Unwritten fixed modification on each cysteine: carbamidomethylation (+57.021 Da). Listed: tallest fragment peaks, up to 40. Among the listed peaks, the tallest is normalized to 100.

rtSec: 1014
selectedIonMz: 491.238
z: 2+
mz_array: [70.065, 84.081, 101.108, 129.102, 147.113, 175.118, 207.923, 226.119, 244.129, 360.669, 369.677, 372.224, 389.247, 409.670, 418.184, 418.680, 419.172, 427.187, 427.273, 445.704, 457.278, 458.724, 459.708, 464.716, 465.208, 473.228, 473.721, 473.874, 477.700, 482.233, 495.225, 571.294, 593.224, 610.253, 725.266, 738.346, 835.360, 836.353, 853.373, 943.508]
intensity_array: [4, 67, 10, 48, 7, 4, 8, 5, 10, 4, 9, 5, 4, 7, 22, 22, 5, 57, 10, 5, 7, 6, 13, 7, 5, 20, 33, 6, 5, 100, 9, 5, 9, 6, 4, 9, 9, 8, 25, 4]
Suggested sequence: KDKDPVNK with a calcium ion in place of two protons (+37.947 Da); the site is not settled (high)
Organism: Homo sapiens | Precursor neutral mass: 980.461 Da
Labelled peaks: imm P 70.065 | imm K-NH3 84.081 | a1 101.108 | y1-H2O 129.102 | y1 147.113 | b2-H2O 226.119 | b2 244.129 | y6-H2O^2 360.669 | y6^2 369.677 | b3 372.224 | b7-NH3^2 409.670 | b7^2 418.184 | y7-NH3^2 418.680 | y7^2 427.187 | y4 457.278 | parent-H2O^2 482.233 | y5-NH3 593.224 | y5 610.253 | y6 738.346 | b7 835.360 | y7-NH3 836.353 | y7 853.373

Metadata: The origin of the sample is Homo sapiens. Enzyme used for proteolysis: trypsin. Spectra were recorded on Q Exactive HF using HCD fragmentation.